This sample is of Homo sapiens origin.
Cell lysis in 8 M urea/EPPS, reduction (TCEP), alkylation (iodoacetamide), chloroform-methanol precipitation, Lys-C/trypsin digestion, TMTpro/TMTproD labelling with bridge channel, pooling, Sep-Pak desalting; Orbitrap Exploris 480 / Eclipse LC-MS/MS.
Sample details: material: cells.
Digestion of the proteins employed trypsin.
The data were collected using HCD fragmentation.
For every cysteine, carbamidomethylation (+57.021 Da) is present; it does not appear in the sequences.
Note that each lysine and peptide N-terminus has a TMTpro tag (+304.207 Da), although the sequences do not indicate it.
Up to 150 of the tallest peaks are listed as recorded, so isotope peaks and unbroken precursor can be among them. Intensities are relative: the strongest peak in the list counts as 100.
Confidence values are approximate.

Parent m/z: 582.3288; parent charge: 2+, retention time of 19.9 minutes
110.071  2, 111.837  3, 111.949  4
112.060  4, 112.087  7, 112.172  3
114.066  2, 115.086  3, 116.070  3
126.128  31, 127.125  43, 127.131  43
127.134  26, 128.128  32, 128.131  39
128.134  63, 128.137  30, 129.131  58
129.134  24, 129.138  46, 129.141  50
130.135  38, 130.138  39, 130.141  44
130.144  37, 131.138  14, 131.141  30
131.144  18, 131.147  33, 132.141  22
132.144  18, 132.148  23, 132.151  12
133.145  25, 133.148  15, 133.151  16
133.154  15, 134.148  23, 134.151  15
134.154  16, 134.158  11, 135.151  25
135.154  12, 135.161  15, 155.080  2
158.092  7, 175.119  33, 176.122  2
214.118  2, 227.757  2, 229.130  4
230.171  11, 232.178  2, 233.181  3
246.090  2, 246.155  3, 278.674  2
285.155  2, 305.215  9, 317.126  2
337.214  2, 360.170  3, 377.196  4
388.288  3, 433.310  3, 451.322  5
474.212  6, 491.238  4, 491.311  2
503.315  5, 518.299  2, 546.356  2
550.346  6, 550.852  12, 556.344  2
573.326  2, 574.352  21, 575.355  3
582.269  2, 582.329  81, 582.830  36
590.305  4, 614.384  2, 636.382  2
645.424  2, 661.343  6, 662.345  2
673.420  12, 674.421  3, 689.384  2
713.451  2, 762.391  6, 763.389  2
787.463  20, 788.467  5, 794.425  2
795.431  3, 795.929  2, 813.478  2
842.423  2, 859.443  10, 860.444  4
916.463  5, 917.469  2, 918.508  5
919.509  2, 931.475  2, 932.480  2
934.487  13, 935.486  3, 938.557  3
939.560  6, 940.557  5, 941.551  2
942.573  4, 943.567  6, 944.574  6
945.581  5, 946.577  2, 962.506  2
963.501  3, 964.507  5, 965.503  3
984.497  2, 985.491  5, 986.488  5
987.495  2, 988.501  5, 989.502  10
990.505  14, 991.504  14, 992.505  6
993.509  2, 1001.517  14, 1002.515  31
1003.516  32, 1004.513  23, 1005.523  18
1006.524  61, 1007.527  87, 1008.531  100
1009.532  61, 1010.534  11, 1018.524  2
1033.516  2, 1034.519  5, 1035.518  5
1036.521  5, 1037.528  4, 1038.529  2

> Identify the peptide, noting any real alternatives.
PTAVNMAR
Probability correct: 99%
Lower-ranked matches: -

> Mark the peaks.
582.329: prec^2, 128.134: reporter ion, 129.131: reporter ion, 129.141: reporter ion, 129.138: reporter ion, 130.141: reporter ion, 127.131: reporter ion, 127.125: reporter ion, 130.138: reporter ion, 128.131: reporter ion, 130.135: reporter ion, 130.144: reporter ion, 582.830: prec^2+i, 131.147: reporter ion, 175.119: y1, 128.128: reporter ion, 126.128: reporter ion, 128.137: reporter ion, 131.141: reporter ion, 127.134: reporter ion, 133.145: reporter ion, 135.151: reporter ion, 129.134: reporter ion, 134.148: reporter ion, 132.148: reporter ion, 132.141: reporter ion, 574.352: b3, 787.463: b5, 131.144: reporter ion, 132.144: reporter ion, 133.151: reporter ion, 134.154: reporter ion, 133.148: reporter ion, 133.154: reporter ion, 134.151: reporter ion, 135.161: reporter ion, 131.138: reporter ion, 135.154: reporter ion, 673.420: b4, 132.151: reporter ion, 134.158: reporter ion, 305.215: tag ion, 158.092: y1-17, 112.087: imm. R-17, 474.212: y4-17, 661.343: y6, 762.391: y7, 503.315: b2, 788.467: b5+i, 918.508: b6, 229.130: y2-17, 491.238: y4, 377.196: y3, 590.305: y5, 575.355: b3+i, 246.155: y2, 674.421: b4+i, 360.170: y3-17, 645.424: a4, 176.122: y1+i, 763.389: y7+i, 285.155: AVN internal, 573.326: prec-18^2, 556.344: b3-18, 662.345: y6+i, 317.126: NMA internal, 546.356: a3, 919.509: b6+i